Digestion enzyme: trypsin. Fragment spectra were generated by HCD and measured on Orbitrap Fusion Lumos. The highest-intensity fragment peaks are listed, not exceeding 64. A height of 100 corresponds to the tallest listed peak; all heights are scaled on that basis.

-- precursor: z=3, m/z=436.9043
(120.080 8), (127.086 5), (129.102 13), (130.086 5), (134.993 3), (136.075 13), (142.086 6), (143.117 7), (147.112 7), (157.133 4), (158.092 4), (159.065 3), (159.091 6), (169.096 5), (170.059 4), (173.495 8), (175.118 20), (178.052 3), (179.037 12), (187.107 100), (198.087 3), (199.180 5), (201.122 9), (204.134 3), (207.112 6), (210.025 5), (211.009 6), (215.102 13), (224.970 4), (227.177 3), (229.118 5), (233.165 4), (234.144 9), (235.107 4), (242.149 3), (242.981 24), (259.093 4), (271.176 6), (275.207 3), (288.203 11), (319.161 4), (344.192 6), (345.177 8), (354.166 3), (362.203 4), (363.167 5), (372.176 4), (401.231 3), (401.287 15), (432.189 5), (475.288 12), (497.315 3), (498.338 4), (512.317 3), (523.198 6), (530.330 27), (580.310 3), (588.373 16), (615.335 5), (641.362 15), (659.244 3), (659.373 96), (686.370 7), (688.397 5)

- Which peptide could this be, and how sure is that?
  AYQC[Carbamidomethyl]VVLLQSK (secure)

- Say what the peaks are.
  129.10 y1-H2O, 130.09 y1-NH3, 136.08 imm. Y, 147.11 y1, 207.11 a2, 234.14 y2, 235.11 b2, 344.19 y3-H2O, 345.18 y3-NH3, 362.20 y3, 363.17 b3, 475.29 y4, 523.20 b4, 588.37 y5

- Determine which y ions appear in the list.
  y1, y2, y3, y4 and y5.

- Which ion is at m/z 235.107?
  That peak, m/z 235.107, is b2: the first 2 residues (AY), charge 1+.